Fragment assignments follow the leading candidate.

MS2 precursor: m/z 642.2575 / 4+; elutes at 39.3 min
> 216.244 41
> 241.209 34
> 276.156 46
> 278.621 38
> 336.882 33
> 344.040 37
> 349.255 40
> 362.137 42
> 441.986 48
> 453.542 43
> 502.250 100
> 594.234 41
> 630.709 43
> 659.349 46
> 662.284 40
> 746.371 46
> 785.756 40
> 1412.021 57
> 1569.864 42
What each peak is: 276.156 y2, 502.250 y4, 746.371 y6
Proposed peptides:
* HSHYEDC[Carbamidomethyl]ASPC[Carbamidomethyl]QTSC[Carbamidomethyl]PFPEEK: 60%

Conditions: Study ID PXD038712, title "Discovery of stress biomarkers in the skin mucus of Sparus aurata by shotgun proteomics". The material is from Sparus aurata. Peptides were generated by digestion with trypsin. The measurements were made on Q Exactive.